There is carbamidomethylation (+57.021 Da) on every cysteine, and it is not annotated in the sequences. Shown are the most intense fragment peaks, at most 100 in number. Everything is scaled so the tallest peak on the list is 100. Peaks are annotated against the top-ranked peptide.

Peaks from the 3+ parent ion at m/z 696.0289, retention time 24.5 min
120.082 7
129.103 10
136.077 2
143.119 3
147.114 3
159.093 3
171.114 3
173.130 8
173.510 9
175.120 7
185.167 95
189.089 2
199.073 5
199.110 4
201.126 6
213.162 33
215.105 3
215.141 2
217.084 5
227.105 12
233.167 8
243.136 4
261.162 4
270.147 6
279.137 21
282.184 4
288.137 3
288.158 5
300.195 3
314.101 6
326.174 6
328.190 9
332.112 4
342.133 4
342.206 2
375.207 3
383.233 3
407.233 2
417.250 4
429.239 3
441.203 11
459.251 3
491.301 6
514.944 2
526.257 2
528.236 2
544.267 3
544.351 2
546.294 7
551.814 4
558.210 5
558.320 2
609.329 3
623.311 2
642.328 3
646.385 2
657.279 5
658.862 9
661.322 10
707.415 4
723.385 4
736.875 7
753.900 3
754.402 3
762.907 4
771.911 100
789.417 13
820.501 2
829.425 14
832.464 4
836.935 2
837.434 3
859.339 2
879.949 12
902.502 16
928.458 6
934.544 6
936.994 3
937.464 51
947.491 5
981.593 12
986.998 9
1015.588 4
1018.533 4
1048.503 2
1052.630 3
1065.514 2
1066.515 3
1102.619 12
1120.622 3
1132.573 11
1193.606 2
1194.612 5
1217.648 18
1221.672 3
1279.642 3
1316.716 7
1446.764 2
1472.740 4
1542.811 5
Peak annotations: 175.120 (y1 +R), 417.250 (y3 +IE), 546.294 (y4 +E), 661.322 (y5 +D), 789.417 (y6 +K), 902.502 (y7 +I), 1015.588 (y8 +I), 1102.619 (y9 +S), 551.814 (y9++), 1217.648 (y10 +D), 609.329 (y10++), 1316.716 (y11 +V), 658.862 (y11++), 723.385 (y12++ +E), 1542.811 (y13 +P), 771.911 (y13++), 829.425 (y14++ +D), 879.949 (y15++ +T), 937.464 (y16++ +D), 986.998 (y17++ +V), 213.162 (b2 +LV), 328.190 (b3 +D), 429.239 (b4 +T), 544.267 (b5 +D), 762.907 (y13-H2O++), 928.458 (y16-H2O++), 526.257 (b5-H2O), 623.311 (b6-H2O), 1279.642 (b12-H2O), 185.167 (a2), 300.195 (a3), 173.130 (int SI-CO), 189.089 (int DT-CO), 199.073 (int DT-H2O), 199.110 (int PE-CO), 201.126 (int SI), 215.105 (int VD), 215.141 (int EI-CO), 217.084 (int DT), 227.105 (int PE), 243.136 (int EI), 314.101 (int DTD-H2O), 326.174 (int PEV), 332.112 (int DTD), 342.133 (int DPE), 441.203 (int DPEV), 528.236 (int PEVDS)
Possible identities:
1. LVDTDPEVDSIIKDEIER	firm
Mods: none; Molecular formula: C89H148N22O35; Calculated monoisotopic mass: 2085.0477 Da; Matched intensity: 71%; Bonds covered: 16 of 17; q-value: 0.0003; Source protein: Serine hydroxymethyltransferase, cytosolic (SHM2, P37291)

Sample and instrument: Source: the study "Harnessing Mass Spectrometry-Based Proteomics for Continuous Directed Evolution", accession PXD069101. Taxonomy: Saccharomyces cerevisiae. Recorded for this sample: method: nano C18 LC, Orbitrap Fusion DDA, label-free. Proteins were cut into peptides with trypsin. MS/MS fragmentation: HCD.